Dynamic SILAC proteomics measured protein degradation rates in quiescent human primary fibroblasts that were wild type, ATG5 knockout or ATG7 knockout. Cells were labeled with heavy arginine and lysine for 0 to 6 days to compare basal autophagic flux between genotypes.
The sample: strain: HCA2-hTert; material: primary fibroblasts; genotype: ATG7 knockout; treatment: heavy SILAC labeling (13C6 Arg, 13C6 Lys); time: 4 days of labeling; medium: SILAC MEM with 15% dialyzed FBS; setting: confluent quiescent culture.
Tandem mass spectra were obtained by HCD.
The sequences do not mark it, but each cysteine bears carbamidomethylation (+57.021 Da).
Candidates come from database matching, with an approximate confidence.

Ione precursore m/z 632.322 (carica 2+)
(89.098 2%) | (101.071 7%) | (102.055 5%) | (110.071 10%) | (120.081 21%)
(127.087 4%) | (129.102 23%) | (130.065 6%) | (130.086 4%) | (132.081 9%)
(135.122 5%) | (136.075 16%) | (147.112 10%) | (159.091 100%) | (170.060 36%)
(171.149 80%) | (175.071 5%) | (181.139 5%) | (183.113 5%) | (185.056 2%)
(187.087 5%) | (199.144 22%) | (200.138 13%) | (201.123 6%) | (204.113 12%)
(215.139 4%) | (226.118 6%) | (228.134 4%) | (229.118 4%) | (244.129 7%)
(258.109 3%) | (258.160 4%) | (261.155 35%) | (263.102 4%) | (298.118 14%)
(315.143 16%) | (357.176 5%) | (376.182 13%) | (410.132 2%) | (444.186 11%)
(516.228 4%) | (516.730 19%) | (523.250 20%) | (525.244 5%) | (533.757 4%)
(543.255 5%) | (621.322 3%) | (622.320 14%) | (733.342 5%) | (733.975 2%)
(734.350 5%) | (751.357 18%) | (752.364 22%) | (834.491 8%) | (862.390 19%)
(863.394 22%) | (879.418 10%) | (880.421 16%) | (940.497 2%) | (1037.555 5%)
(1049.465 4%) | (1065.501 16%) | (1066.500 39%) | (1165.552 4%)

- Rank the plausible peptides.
  VVWQEVFDNK (prob. 0.99)

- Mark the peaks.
  - 147.112: y(1)
- 261.155: y(2)
- 376.182: y(3)
- 523.250: y(4)
- 622.320: y(5)
- 751.357: y(6)
- 879.418: y(7)
- 1065.501: y(8)
- 199.144: b(2)
- 129.102: y(1)-H2O
- 130.086: y(1)-NH3
- 244.129: y(2)-NH3
- 862.390: y(7)-NH3
- 171.149: a(2)
- 201.123: int(EV-CO)
- 229.118: int(EV)
- 258.109: int(QE)
- 263.102: int(FD)
- 315.143: int(WQ)
- 357.176: int(QEV)
- 444.186: int(WQE)
- 543.255: int(VWQE)
- 101.071: imm(Q)
- 102.055: imm(E)
- 120.081: imm(F)
- 159.091: imm(W)

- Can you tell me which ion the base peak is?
  m/z 159.091 is assigned as imm(W), that is, the immonium ion of tryptophan.